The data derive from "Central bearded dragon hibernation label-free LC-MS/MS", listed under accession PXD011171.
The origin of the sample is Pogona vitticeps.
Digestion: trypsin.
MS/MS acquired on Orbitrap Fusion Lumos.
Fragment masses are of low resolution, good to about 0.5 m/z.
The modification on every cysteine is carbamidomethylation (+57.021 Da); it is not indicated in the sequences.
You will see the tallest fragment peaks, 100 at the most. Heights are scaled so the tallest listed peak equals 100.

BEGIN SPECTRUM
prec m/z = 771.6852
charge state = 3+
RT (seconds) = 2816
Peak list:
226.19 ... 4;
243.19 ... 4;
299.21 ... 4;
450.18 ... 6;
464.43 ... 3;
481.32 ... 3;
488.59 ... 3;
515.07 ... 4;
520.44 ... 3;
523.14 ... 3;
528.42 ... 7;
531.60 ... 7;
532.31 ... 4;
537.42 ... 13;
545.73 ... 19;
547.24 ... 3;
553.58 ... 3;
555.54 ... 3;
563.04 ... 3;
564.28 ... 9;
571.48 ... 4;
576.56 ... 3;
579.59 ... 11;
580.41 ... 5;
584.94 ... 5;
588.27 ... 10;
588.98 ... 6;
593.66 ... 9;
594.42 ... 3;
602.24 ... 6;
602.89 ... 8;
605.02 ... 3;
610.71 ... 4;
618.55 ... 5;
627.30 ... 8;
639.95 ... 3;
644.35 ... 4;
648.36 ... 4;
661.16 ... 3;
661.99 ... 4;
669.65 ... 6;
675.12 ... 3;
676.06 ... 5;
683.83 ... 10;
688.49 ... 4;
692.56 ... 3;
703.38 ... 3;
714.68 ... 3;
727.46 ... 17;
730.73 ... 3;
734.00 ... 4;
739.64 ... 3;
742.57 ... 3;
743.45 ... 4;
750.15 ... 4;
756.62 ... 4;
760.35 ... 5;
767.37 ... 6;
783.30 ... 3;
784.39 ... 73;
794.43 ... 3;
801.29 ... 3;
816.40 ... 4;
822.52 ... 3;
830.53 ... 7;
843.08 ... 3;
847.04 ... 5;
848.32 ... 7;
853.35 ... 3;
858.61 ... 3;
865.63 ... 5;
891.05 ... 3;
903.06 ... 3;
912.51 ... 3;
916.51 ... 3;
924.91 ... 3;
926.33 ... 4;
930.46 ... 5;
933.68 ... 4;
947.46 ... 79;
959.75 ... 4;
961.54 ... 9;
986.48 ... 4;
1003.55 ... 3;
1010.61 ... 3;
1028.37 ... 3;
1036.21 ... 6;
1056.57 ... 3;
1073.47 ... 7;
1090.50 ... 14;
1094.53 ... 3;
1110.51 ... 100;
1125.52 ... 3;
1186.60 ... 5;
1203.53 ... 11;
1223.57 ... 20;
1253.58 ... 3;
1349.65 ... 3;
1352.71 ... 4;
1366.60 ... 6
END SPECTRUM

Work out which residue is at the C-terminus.
Residue: arginine (R).

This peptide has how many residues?
It has 19 residues.

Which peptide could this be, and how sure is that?
NKCKDNSNEIYYGYNGAFR (99%)

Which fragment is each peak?
ion	m/z
b2	243.19
y4	450.18
b9^2	545.73
y5	564.28
b10-H2O^2 or b10-NH3^2	593.66
b10^2	602.24
b11^2	683.83
y6	727.46
b6	760.35
y7-NH3	767.37
y7	784.39
y8-NH3	930.46
y8	947.46
b9	1090.50
y9	1110.51
b10	1203.53
y10	1223.57
y11	1352.71
b11	1366.60

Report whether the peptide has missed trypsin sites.
After K2 and K4; 2 in total.